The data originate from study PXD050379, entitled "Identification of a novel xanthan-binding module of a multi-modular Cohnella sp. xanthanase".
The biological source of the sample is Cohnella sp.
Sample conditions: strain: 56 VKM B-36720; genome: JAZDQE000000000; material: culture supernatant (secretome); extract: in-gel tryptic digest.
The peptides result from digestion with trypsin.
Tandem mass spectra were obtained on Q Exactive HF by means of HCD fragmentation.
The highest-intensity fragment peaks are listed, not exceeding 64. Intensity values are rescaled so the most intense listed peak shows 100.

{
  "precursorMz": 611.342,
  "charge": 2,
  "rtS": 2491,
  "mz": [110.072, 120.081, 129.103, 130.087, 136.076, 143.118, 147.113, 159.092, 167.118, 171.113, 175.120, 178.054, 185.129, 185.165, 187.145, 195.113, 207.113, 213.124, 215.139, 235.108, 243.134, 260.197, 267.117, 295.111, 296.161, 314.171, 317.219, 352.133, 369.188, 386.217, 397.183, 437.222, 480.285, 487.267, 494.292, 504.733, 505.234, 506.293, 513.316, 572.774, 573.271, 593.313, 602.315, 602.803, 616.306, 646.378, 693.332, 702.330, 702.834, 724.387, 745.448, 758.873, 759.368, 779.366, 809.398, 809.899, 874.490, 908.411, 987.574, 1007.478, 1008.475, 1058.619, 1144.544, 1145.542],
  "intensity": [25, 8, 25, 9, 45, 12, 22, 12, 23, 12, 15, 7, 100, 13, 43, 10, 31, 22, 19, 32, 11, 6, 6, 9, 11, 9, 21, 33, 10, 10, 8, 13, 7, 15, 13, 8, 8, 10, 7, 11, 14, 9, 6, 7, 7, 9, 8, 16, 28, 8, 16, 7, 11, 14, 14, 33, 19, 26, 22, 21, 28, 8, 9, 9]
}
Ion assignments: y1 (147.11); y5 (646.38); y6 (745.45); y7 (874.49); y8 (987.57); y8^2 (494.29); y9 (1058.62); b2 (235.11); y1-H2O (129.10); y1-NH3 (130.09); a2 (207.11); ALE-H2O internal (296.16); ALE internal (314.17); imm. Y (136.08)
Ranked matches: {"YALEVEELKK": "very strong"}
Modifications: none | Formula: C56H92N12O18 | Cleavages seen: 6 of 9 | From protein: DivIVA domain-containing protein (KB449_16310, A0ABT6TIA2) | Location: 114-123 | Order not shown by the fragments: E6-K9